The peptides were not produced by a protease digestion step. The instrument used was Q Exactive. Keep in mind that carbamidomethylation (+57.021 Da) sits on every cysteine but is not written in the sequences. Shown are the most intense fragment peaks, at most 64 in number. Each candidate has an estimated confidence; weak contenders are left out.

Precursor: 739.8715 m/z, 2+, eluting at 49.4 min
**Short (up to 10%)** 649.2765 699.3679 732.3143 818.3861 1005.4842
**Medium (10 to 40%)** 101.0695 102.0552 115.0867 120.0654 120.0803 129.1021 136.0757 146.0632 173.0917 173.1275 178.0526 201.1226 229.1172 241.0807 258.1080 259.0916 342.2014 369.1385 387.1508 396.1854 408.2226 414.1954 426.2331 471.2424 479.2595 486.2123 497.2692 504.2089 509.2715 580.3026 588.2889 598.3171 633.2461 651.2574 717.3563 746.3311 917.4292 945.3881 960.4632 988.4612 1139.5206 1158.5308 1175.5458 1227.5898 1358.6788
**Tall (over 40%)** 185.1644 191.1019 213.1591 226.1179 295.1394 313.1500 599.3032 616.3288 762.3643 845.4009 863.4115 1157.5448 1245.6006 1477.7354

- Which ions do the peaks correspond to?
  {"120.0654": "y1 +T", "191.1019": "y2 +A", "616.3288": "y6", "213.1591": "b2 +IV", "342.2014": "b3 +E", "471.2424": "b4 +E", "599.3032": "b5 +Q", "762.3643": "b6 +Y", "863.4115": "b7 +T", "960.4632": "b8 +P", "1175.5458": "b10 +QS", "102.0552": "y1-H2O", "173.0917": "y2-H2O", "598.3171": "y6-H2O", "699.3679": "y7-H2O", "845.4009": "b7-H2O", "1157.5448": "b10-H2O", "1158.5308": "b10-NH3", "185.1644": "a2", "173.1275": "internal SL-CO", "201.1226": "internal SL", "226.1179": "internal PQ", "229.1172": "internal VE", "241.0807": "internal EE-H2O", "258.1080": "internal EQ", "259.0916": "internal EE", "295.1394": "internal PQS-H2O", "313.1500": "internal PQS", "369.1385": "internal EEQ-H2O", "387.1508": "internal EEQ", "414.1954": "internal TPQS", "426.2331": "internal PQSL", "497.2692": "internal PQSLA", "101.0695": "Imm-Q", "136.0757": "Imm-Y"}

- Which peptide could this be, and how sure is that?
  IVEEQYTPQSLAT
Estimated confidence: very strong
Another precursor seems to contribute: WSRMDQLAKELT (2+), giving b7 917.4292, b8 988.4612, b10 1245.6006, b11 1358.6788